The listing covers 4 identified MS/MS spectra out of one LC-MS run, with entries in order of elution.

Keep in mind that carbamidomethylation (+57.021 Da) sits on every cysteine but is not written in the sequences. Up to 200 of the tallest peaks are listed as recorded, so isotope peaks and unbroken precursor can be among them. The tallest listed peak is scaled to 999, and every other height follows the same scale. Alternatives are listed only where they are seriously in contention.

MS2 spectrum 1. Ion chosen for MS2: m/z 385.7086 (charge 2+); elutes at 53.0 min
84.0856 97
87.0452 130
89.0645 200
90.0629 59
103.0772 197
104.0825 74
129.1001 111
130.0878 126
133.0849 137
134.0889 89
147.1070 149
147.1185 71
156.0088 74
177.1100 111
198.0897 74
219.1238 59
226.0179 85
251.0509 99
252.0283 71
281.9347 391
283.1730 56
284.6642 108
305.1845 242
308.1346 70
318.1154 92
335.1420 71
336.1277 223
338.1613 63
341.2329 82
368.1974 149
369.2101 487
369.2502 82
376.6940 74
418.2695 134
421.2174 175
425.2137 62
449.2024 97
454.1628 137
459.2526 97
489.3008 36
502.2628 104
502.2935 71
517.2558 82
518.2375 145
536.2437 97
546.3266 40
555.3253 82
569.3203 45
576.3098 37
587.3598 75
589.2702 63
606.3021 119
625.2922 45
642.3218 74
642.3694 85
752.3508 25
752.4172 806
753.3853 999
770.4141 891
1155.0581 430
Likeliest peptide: QSHLSAK - 0.90
Neutral mass: 769.403 Da
Ions assigned: 130.0878 y1-NH3, 198.0897 b2-H2O, 305.1845 y3, 335.1420 b3-H2O, 336.1277 b3-NH3, 418.2695 y4, 536.2437 b5-NH3, 555.3253 y5, 606.3021 b6-H2O, 642.3694 y6, 770.4141 precursor

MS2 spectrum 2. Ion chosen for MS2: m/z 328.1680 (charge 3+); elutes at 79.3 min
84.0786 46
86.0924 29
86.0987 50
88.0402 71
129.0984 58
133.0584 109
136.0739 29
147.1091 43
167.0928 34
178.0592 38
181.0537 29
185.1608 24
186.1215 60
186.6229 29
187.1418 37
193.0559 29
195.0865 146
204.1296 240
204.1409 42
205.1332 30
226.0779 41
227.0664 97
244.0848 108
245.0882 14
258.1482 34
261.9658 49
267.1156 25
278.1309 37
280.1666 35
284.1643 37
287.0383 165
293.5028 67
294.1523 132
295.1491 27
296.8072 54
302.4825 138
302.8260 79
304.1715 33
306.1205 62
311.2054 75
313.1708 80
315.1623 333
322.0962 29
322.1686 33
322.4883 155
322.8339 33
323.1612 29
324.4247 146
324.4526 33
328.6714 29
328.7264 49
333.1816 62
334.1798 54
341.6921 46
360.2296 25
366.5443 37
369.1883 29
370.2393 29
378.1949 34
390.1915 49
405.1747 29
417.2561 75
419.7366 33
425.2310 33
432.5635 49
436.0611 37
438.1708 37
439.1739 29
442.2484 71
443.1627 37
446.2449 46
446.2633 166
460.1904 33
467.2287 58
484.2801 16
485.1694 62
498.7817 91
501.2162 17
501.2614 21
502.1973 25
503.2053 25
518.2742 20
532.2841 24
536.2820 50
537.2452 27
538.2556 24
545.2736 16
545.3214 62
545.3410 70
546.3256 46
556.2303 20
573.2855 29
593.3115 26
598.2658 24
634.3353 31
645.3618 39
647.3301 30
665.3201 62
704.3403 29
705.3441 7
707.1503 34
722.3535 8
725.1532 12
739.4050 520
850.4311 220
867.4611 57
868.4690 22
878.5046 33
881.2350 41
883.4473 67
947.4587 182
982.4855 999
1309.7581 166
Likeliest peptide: DQGHVLEGK - 0.99
Neutral mass: 981.482 Da
Ions assigned: 86.0987 immonium L/I, 88.0402 a1, 167.0928 y3++, 186.1215 y2-H2O, 226.0779 b2-H2O, 227.0664 b2-NH3, 315.1623 y3-H2O, 322.1686 precursor-H2O+++, 322.4883 precursor-NH3+++, 333.1816 y3, 341.6921 y6++, 390.1915 b7++, 425.2310 y8-H2O++, 438.1708 b4, 446.2633 y4, 537.2452 b5, 545.3214 y5, 546.3256 y5 M+1, 739.4050 y7, 850.4311 y8-NH3, 867.4611 y8, 868.4690 y8 M+1

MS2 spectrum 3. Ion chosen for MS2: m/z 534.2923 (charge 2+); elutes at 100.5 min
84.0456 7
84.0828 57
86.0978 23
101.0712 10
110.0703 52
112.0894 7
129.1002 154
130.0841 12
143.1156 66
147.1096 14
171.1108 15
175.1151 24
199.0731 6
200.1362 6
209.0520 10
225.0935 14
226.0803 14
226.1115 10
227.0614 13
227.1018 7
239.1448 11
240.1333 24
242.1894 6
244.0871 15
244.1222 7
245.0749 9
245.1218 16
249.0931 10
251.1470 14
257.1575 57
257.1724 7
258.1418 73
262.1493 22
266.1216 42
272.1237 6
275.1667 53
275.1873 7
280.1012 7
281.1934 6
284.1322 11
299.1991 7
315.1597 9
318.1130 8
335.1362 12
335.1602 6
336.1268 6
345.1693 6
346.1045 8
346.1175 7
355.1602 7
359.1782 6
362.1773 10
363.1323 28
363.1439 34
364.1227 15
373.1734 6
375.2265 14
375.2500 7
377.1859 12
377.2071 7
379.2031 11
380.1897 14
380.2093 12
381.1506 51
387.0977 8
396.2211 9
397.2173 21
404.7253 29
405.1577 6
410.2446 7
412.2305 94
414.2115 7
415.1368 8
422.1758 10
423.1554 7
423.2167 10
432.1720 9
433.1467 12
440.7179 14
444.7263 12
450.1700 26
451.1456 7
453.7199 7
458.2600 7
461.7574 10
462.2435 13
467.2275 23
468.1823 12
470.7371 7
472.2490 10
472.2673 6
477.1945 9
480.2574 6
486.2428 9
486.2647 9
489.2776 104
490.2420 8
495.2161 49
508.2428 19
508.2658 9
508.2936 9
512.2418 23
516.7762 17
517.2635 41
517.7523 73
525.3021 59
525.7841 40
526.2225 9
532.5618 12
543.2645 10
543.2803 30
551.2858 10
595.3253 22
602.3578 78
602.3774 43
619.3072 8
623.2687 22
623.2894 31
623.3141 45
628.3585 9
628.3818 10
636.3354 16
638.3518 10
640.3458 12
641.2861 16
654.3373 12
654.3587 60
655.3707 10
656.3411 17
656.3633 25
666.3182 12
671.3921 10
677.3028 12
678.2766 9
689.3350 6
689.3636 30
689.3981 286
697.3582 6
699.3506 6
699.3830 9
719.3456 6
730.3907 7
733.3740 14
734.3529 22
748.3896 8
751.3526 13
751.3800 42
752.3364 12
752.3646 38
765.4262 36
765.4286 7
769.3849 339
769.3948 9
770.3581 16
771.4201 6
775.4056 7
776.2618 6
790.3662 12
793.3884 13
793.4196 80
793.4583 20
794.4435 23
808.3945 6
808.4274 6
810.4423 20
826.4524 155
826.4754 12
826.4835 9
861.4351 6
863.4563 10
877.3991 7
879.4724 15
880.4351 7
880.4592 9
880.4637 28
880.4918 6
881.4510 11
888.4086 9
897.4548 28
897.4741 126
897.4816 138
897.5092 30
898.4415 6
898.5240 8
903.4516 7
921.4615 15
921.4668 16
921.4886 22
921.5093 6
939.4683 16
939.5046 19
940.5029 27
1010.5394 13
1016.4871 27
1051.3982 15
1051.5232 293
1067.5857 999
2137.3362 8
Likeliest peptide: GLKDELHQK - 0.99
Neutral mass: 1066.570 Da
Ions assigned: 84.0456 immonium E-H2O, 86.0978 immonium L/I, 101.0712 immonium Q, 110.0703 immonium H, 130.0841 y1-NH3, 143.1156 a2, 171.1108 b2, 258.1418 y2-NH3, 275.1667 y2, 281.1934 b3-H2O, 355.1602 KDE-H2O internal, 373.1734 KDE internal, 396.2211 b4-H2O, 397.2173 b7++, 412.2305 y3, 508.2936 y4-NH3, 525.3021 precursor-H2O++, 525.7841 precursor-NH3++, 543.2803 b5, 638.3518 b6-H2O, 654.3587 y5, 656.3633 b6, 751.3800 y6-H2O, 752.3646 y6-NH3, 765.4286 a7, 769.3849 y6, 775.4056 b7-H2O, 793.4196 b7, 879.4724 y7-H2O, 880.4637 y7-NH3, 897.4816 y7, 921.4886 b8, 1067.5857 precursor
Probable second peptide in the scan: ENHSINISR (2+, m/z 535.27): 262.1493 y2, 381.1506 b3, 468.1823 b4, 489.2776 y4, 689.3981 y6, 808.3945 b7, 826.4524 y7, 940.5029 y8

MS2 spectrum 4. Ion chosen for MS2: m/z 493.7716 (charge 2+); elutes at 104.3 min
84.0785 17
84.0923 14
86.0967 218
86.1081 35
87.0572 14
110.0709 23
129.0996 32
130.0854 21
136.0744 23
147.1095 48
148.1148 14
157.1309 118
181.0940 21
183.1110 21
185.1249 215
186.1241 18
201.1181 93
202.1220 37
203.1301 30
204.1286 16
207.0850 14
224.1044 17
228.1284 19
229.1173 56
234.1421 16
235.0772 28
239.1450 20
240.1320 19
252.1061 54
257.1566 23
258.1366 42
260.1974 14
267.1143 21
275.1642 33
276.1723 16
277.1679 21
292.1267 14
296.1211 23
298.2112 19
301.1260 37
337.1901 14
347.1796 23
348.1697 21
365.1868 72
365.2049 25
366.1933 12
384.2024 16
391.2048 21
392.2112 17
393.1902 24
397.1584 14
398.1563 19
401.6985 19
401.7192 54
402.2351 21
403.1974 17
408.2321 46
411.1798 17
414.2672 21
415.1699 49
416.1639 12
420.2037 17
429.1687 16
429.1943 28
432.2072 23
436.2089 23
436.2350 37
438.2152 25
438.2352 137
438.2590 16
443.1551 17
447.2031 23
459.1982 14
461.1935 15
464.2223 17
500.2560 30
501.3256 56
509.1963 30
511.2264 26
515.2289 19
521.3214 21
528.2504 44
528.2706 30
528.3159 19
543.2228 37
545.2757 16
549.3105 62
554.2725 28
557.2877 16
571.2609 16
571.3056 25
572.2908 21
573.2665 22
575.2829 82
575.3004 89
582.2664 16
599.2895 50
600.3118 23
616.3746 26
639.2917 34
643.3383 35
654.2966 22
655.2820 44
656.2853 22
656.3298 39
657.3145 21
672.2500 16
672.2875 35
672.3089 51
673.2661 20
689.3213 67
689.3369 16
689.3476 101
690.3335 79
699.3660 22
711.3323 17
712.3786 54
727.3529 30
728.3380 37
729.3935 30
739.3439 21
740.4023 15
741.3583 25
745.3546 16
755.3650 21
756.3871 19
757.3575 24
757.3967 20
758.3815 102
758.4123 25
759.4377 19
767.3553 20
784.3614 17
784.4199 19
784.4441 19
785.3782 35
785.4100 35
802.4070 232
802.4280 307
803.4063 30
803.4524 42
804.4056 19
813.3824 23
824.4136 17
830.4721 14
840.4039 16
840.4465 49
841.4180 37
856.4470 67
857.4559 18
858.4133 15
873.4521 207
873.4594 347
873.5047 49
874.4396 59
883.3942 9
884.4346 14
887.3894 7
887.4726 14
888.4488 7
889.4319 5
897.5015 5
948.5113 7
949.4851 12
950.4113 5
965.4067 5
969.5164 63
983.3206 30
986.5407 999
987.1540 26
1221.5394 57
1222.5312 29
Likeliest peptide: IALNHYQK - 0.99
Neutral mass: 985.529 Da
Ions assigned: 86.0967 immonium L/I, 87.0572 immonium N, 110.0709 immonium H, 130.0854 y1-NH3, 136.0744 immonium Y, 157.1309 a2, 185.1249 b2, 275.1642 b5++, 298.2112 b3, 401.7192 y6++, 429.1943 HYQ internal, 436.2350 ALNH internal, 438.2352 y3, 521.3214 a5, 549.3105 b5, 557.2877 y4-H2O, 575.3004 y4, 672.3089 y5-NH3, 689.3476 y5, 712.3786 b6, 785.4100 y6-NH3, 802.4280 y6, 840.4465 b7, 856.4470 y7-NH3, 857.4559 y7-NH3 M+1, 873.4594 y7

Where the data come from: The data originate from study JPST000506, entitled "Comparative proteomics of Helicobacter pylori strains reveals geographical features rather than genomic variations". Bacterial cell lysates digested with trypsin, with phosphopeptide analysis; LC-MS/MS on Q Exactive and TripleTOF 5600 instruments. Sample conditions: organism: Helicobacter pylori. Digest: trypsin.